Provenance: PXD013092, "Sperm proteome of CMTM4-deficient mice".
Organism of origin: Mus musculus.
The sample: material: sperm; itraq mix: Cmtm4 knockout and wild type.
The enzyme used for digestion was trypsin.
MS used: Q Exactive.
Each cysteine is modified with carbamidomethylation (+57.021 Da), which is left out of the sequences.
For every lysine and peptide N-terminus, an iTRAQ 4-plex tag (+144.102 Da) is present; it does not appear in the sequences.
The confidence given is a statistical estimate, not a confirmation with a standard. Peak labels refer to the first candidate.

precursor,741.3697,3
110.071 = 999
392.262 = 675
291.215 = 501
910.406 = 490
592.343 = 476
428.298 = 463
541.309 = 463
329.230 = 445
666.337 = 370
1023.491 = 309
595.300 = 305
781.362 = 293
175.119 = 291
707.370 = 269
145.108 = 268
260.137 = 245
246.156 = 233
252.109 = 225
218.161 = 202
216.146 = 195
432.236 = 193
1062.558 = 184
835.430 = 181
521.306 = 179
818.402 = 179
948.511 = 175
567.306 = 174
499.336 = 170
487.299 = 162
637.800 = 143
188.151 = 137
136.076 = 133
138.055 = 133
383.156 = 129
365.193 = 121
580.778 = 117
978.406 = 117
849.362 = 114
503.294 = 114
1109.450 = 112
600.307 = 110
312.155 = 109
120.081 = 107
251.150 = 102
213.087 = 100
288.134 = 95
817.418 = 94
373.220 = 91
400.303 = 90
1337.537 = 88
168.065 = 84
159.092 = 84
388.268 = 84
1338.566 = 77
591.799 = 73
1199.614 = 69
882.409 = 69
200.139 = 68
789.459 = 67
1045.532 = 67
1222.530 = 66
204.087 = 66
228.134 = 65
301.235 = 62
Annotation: 291.215: y_1+ +K; 392.262: y_2+ +T; 521.306: y_3+ +E; 592.343: y_4+ +A; 707.370: y_5+ +D; 835.430: y_6+ +Q; 948.511: y_7+ +L; 1062.558: y_8+ +N; 1199.614: y_9+ +H; 600.307: y_9++; 246.156: b_1+ +T; 432.236: b_2+ +W; 595.300: b_3+ +Y; 666.337: b_4+ +A; 781.362: b_5+ +N[Deamidated]; 910.406: b_6+ +E; 1023.491: b_7+ +I; 580.778: b_8++ +H; 637.800: b_9++ +N; 503.294: y_3-H2O+; 817.418: y_6-H2O+; 818.402: y_6-NH3+; 1045.532: y_8-NH3+; 591.799: y_9-NH3++; 218.161: a_1+; 567.306: a_3+; 882.409: a_6+; 200.139: int. NL-CO; 228.134: int. NL; 251.150: int. IH; 252.109: int. HN; 365.193: int. IHN; 110.071: immonium H; 136.076: immonium Y; 159.092: immonium W; 145.108: intact tag
Sequences that fit:
1) TWYAN[Deamidated]EIHNLQDAETK (0.99)
Monoisotopic mass: 2221.0895 Da
Neutral mass: 2221.087 Da